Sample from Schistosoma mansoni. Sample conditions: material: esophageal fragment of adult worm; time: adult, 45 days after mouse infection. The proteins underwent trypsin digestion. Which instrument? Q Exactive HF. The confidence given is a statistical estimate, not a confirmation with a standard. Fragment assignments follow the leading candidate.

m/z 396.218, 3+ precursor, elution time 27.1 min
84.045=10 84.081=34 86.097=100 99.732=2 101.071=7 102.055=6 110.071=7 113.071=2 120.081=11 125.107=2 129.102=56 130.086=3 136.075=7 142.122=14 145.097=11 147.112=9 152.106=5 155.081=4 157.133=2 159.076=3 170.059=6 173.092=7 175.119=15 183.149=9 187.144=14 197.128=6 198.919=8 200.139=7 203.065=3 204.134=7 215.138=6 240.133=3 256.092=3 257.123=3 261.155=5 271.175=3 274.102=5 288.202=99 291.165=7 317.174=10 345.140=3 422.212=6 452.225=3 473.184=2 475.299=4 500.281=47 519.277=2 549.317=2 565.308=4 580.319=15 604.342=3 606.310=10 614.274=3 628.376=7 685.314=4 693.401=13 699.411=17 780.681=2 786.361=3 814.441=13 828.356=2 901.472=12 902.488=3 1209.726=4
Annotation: 175.119 (y1 +R) | 288.202 (y2 +I) | 500.281 (y4 +PD) | 628.376 (y5 +K) | 699.411 (y6 +A) | 814.441 (y7 +D) | 901.472 (y8 +S) | 215.138 (b2 +LT) | 271.175 (y2-NH3) | 197.128 (b2-H2O) | 187.144 (a2) | 145.097 (int TA-CO) | 155.081 (int TA-H2O) | 159.076 (int AS) | 173.092 (int TA) | 200.139 (int AK) | 203.065 (int SD) | 256.092 (int ASD-H2O) | 274.102 (int ASD) | 345.140 (int ASDA) | 84.081 (immonium K-NH3) | 86.097 (immonium L/I)
Call: LTASDAKPDIR
Confidence: near certain
Alternative assignments: none found
Elemental formula: C50H87N15O18
Theoretical neutral mass: 1185.6354 Da
Matched intensity: 59%
Bonds covered: 8 of 10
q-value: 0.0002
From protein: Putative cc2d1b protein (G4VPR4)
Organism: Schistosoma mansoni
Measured neutral mass: 1185.632 Da
Order taken from the database: L1-T2, P8-D9